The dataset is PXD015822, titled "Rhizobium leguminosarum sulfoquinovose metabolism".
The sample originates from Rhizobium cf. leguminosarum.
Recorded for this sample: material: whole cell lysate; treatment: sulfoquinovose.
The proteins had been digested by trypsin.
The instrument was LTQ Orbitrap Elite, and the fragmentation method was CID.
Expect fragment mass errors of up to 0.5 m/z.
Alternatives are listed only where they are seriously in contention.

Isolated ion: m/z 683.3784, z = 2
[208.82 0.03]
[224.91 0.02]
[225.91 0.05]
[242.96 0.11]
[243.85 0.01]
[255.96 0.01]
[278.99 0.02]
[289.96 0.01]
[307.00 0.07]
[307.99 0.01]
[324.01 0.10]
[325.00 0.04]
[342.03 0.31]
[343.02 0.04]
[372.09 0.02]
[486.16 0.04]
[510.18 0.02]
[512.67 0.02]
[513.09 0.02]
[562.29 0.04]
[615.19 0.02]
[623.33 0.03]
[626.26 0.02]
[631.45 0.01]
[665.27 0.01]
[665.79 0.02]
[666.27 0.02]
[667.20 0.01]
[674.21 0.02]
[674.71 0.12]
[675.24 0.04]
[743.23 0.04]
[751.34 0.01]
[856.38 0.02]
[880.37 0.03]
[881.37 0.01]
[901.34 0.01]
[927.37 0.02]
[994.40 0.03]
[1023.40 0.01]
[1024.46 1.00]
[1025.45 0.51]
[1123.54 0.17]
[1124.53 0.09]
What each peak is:
* 225.91 = b2-NH3
* 242.96 = b2
* 324.01 = b3-H2O
* 342.03 = b3
* 372.09 = y3
* 486.16 = y4
* 512.67 = y9^2
* 562.29 = y10^2
* 615.19 = y5
* 623.33 = b6
* 674.21 = p-H2O^2
* 743.23 = y6
* 751.34 = b7
* 880.37 = b8
* 881.37 = b8 iso1
* 994.40 = b9
* 1024.46 = y9
* 1025.45 = y9 iso1
* 1123.54 = y10
* 1124.53 = y10 iso1
Peptide call: NKVPALQENPQK, probability 99%
Chemical formula: C59H100N18O19
Calculated mass: 1364.7412 Da
Explained intensity: 81%
Protein: Small ribosomal subunit protein uS12 (rpsL, B5ZYT0)